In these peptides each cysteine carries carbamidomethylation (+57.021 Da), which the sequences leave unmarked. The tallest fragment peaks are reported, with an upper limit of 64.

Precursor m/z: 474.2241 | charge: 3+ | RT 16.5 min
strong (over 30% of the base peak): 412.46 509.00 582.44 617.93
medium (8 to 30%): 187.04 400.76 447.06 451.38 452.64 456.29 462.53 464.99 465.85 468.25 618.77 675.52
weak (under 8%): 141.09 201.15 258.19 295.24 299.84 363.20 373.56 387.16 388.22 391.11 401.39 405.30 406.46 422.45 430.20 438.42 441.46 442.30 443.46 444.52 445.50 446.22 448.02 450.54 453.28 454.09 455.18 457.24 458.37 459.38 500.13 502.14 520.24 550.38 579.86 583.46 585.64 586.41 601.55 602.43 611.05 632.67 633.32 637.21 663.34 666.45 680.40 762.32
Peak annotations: y7^2 at 400.76; y8^2 at 451.38; y9^2 at 509.00; y10^2 at 582.44; y11^2 at 617.93; y12^2 at 675.52; b2 at 187.04; b3 at 258.19; b5 at 520.24; b8^2 or y11^3 at 412.46; precursor-18^3 at 468.25
Match: ADAM[Oxidation]DTSDRPGLR
Probability: 0.99
Mods: oxidation on M4
Monoisotopic mass: 1419.6412 Da
Bond coverage: 6 of 12
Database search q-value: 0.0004
Measured neutral mass: 1419.650 Da
Order not fixed by the main ion series: S7-R13

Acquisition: Recorded for this sample: run type: standard; material: synthetic tryptic peptide pool. For these measurements the instrument was Orbitrap Fusion ETD and fragmentation was done by CID. Fragment masses are of low resolution, good to about 0.5 m/z. Origin: chemical peptide synthesis.